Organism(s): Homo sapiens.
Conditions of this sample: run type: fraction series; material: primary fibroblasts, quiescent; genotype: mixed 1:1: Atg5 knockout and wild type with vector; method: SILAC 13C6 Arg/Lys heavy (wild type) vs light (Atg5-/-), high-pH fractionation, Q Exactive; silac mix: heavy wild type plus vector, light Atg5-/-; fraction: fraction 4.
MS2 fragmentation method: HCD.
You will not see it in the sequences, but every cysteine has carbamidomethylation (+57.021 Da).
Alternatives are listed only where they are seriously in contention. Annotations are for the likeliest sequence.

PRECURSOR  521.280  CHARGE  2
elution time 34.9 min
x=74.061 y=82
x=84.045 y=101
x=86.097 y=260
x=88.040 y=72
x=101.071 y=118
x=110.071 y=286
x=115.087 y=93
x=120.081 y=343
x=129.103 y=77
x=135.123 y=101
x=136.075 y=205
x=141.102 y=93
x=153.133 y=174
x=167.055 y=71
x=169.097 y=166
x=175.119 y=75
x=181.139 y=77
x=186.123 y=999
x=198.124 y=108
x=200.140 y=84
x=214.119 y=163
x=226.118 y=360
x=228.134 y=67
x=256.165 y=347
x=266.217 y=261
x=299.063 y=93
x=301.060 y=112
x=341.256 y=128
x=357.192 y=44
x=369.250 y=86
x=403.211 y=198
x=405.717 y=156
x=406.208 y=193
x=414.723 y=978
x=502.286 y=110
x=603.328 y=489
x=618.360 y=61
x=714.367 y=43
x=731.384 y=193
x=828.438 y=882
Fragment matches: y1 +R 175.119, y3 +PM 403.211, y5 +TV 603.328, y6 +Q 731.384, y7 +P 828.438, y7²⁺ 414.723, b2 +NV 214.119, y6-H2O²⁺ 357.192, y7-H2O²⁺ 405.717, y7-NH3²⁺ 406.208, a2 186.123, int. PQ-CO 198.124, int. PQ 226.118, T immonium 74.061, Q-NH3 immonium 84.045, Q immonium 101.071
Best candidate: NVPQTVPMR (0.99)
Modifications: none; Chemical formula: C44H76N14O13S; Cleavages seen: 5 of 8; Protein match: Transcriptional coactivator YAP1 (YAP1, P46937); Protein positions: 79-87; Protein's organism: Homo sapiens; Measured neutral mass: 1040.545 Da